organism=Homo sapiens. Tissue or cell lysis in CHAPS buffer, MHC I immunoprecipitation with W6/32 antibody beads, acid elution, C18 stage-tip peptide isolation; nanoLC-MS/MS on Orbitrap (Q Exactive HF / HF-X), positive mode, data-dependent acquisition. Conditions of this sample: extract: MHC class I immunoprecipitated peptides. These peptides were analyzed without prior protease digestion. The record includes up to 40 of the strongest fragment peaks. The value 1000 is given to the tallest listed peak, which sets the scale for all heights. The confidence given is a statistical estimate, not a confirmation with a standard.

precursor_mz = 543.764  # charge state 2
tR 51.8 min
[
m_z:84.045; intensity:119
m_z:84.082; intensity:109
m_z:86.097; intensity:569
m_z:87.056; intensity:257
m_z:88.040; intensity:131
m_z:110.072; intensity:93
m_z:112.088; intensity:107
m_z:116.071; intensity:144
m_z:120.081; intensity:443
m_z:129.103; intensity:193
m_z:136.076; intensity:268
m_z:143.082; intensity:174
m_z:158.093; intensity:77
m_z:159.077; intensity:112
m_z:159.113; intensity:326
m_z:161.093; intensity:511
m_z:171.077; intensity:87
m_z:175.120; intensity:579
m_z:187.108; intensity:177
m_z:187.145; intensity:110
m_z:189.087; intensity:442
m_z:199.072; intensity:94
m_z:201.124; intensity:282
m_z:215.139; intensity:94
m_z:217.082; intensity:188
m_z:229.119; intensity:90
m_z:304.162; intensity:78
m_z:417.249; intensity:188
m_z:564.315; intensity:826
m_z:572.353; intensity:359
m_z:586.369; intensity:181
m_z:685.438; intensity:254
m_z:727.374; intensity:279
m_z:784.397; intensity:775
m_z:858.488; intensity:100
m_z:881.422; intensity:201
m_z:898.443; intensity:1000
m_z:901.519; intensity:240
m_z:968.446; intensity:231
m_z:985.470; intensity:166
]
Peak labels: y1 = 175.12 | y2 = 304.16 | y3 = 417.25 | y4 = 564.32 | y5 = 727.37 | y6 = 784.40 | y7 = 898.44 | y8 = 985.47 | b2 = 189.09 | y1-17 = 158.09 | y7-17 = 881.42 | y8-17 = 968.45 | b2-18 = 171.08 | a2 = 161.09 | imm. E-18 = 84.05 | imm. L/I = 86.10 | imm. N = 87.06 | imm. R-17 = 112.09 | imm. F = 120.08 | imm. Y = 136.08
ID: TSNGYFLER
Certainty: high
Elemental formula: C48H71N13O16; Calculated monoisotopic mass: 1085.5142 Da; Backbone bonds with an ion: 8 of 8; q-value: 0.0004; Species: Homo sapiens; Precursor neutral mass: 1085.513 Da